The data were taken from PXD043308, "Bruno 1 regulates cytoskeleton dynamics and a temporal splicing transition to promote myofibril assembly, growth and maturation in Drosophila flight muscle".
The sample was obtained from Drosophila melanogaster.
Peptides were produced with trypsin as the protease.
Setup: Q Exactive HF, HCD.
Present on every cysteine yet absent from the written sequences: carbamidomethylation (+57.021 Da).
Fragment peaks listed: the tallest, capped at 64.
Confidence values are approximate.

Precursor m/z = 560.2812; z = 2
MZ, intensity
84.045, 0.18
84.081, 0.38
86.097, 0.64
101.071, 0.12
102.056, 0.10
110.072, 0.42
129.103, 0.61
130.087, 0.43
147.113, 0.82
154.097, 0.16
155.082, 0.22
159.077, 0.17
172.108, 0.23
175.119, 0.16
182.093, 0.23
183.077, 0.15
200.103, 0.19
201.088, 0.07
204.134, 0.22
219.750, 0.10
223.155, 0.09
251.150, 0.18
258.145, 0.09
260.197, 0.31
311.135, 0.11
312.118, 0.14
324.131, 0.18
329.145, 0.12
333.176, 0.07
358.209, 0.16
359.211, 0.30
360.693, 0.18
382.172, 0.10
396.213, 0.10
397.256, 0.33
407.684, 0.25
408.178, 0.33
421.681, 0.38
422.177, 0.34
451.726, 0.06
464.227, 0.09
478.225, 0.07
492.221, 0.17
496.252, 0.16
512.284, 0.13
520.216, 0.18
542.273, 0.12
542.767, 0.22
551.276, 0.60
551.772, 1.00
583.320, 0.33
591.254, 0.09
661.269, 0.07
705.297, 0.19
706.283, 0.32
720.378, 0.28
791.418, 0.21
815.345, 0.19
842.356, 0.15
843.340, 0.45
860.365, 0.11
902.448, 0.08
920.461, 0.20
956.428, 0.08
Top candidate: QAEAHADHIK (0.99)
Mods: none; Calculated monoisotopic mass: 1118.5469 Da; Precursor mass error: +0.9 ppm; Intensity explained: 79%; Backbone bonds with an ion: 9 of 9; Taxon: Drosophila melanogaster; Order not shown by the fragments: none
Fragment ions: Imm-E-H2O (84.045) | Imm-K-NH3 (84.081) | Imm-L/I (86.097) | a1 (101.071) | Imm-E (102.056) | Imm-H (110.072) | y1-H2O (129.103) | y1-NH3 (130.087) | y1 (147.113) | a2 (172.108) | b2-H2O (182.093) | b2-NH3 (183.077) | b2 (200.103) | internal AE (201.088) | internal HI-CO (223.155) | internal HI (251.150) | y2 (260.197) | b3-H2O (311.135) | b3-NH3 (312.118) | internal HAD (324.131) | b3 (329.145) | y6++ (360.693) | b4-H2O (382.172) | y7++ (396.213) | y3 (397.256) | b8-H2O++ (421.681) | b8-NH3++ (422.177) | y8-H2O++ (451.726) | b9-H2O++ (478.225) | y9++ (496.252) | y4 (512.284) | b5-NH3 (520.216) | p-H2O++ (551.276) | p-NH3++ (551.772) | y5 (583.320) | b6-NH3 (591.254) | b7-H2O (705.297) | b7-NH3 (706.283) | y6 (720.378) | y7 (791.418) | b8-H2O (842.356) | b8-NH3 (843.340) | b8 (860.365) | y8-H2O (902.448) | y8 (920.461) | b9-NH3 (956.428)